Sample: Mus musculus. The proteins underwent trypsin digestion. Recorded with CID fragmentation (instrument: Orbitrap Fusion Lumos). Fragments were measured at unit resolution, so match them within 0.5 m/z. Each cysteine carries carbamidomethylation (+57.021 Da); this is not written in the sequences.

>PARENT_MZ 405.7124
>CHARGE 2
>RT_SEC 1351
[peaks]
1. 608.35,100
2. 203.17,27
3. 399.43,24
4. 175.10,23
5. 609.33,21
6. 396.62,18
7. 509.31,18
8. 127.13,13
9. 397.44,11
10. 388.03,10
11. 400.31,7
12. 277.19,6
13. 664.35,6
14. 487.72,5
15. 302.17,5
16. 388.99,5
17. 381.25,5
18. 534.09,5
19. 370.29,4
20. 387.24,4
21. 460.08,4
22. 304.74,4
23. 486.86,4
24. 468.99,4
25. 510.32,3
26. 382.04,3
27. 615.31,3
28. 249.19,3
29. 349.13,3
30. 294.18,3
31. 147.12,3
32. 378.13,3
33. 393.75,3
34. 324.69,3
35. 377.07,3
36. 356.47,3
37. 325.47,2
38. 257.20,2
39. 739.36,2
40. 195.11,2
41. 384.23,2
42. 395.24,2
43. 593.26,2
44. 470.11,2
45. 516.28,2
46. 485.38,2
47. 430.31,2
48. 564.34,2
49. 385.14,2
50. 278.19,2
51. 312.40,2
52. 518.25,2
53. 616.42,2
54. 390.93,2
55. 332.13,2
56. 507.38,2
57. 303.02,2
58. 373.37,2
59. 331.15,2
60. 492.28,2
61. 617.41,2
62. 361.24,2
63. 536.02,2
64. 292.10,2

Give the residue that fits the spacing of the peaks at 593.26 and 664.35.
For a gap of 71.09, the match is alanine (A), with residue mass 71.04.

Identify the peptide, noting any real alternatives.
AMVQYAK
Match confidence: high, 99%
Competing matches: none

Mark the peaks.
y1 (147.12), y3 (381.25), y4 (509.31), y5 (608.35), y5^2 (304.74), y6 (739.36), b2 (203.17), b3 (302.17), b5 (593.26), b6 (664.35), a2 (175.10), p-H2O^2 (396.62), y4 M+1 (510.32), y5 M+1 (609.33)

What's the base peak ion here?
The peak at m/z 608.35 is the ion y5, which here means the last 5 residues (VQYAK), charge 1+.